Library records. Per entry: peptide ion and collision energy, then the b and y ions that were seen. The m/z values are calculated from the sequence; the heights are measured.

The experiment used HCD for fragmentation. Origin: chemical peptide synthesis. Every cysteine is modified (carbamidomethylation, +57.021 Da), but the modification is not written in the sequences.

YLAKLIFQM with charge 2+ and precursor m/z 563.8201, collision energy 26
150.058; 330 y1 | 277.155; 470 b2 | 278.117; 190 y2 | 348.192; 60 b3 | 425.185; 150 y3 | 425.265; 40 b7++ | 476.287; 40 b4 | 482.288; 10 y8++ | 489.295; 170 b8++ | 538.269; 20 y4 |
589.371; 120 b5 | 651.353; 20 y5 | 702.455; 500 b6 | 779.448; 90 y6 | 849.523; 500 b7 | 850.486; 999 y7 | 963.570; 110 y8 | 977.582; 310 b8

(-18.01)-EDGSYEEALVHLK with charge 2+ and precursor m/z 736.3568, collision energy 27
147.113; 250 y1 | 227.066; 40 b2 | 260.197; 390 y2 | 284.088; 30 b3 | 371.120; 639 b4 | 397.256; 999 y3 | 469.769; 40 y8++ | 496.324; 529 y4 | 534.183; 320 b5 | 551.301; 320 y9++ |
594.817; 90 y10++ | 609.408; 410 y5 | 623.327; 150 y11++ | 663.226; 290 b6 | 680.445; 619 y6 | 792.268; 200 b7 | 809.488; 809 y7 | 863.305; 270 b8 | 938.531; 699 y8 | 976.389; 110 b9 |
1075.458; 30 b10 | 1101.594; 160 y9 | 1212.517; 110 b11 | 1325.601; 80 b12

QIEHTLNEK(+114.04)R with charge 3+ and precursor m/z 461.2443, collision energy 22
175.119; 90 y1 | 209.132; 30 y2++ | 242.150; 90 b2 | 273.653; 40 y3++ | 305.153; 60 b5++ | 330.675; 250 y4++ | 361.695; 80 b6++ | 387.217; 70 y5++ | 417.257; 310 y2 | 418.717; 20 b7++ |
437.741; 210 y6++ | 483.238; 20 b8++ | 506.270; 160 y7++ | 508.251; 40 b4 | 546.299; 400 y3 | 570.791; 709 y8++ | 609.299; 80 b5 | 627.333; 320 y9++ | 660.342; 999 y4 | 722.383; 40 b6 |
773.426; 130 y5 | 874.474; 70 y6 | 965.469; 20 b8

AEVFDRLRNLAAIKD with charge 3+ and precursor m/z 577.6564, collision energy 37
134.045; 50 y1 | 201.087; 130 b2 | 262.140; 170 y2 | 300.155; 30 b3 | 375.224; 10 y3 | 494.272; 60 b8++ | 551.294; 60 b9++ | 607.836; 110 b10++ | 642.873; 40 y11++ | 643.354; 490 b11++ |
678.873; 999 b12++ | 718.352; 10 b6 | 735.415; 150 b13++ | 744.425; 60 y7 | 765.941; 10 y13++ | 799.462; 40 b14++ | 830.462; 20 y14++ | 1356.738; 20 b12

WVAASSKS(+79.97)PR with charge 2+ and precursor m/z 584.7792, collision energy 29
175.119; 50 y1 | 272.172; 899 y2 | 286.155; 450 b2 | 357.192; 210 b3 | 371.168; 40 y6++ | 406.687; 40 y7++ | 428.229; 60 b4 | 439.170; 50 y3 | 442.205; 320 y8++ | 491.740; 140 y9++ |
567.265; 60 y4 | 654.297; 90 y5 | 730.388; 20 b7 | 741.329; 220 y6 | 812.366; 240 y7 | 883.403; 999 y8 | 897.387; 30 b8 | 982.472; 90 y9

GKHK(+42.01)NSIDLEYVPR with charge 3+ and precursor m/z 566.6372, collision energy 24
175.119; 10 y1 | 186.124; 30 b2 | 267.655; 40 y4++ | 272.172; 230 y2 | 332.177; 20 y5++ | 347.685; 80 b6++ | 371.240; 210 y3 | 388.719; 60 y6++ | 404.227; 340 b7++ | 446.232; 20 y7++ |
461.741; 839 b8++ | 493.288; 50 b4 | 518.283; 589 b9++ | 534.303; 999 y4 | 582.804; 709 b10++ | 607.331; 40 b5 | 663.346; 719 y5 | 664.336; 270 b11++ | 688.364; 10 y11++ | 694.363; 60 b6 |
713.870; 100 b12++ | 756.894; 50 y12++ | 776.430; 390 y6 | 807.447; 110 b7 | 891.457; 769 y7 | 922.474; 180 b8 | 1004.541; 30 y8 | 1035.558; 50 b9 | 1091.573; 10 y9 | 1164.601; 40 b10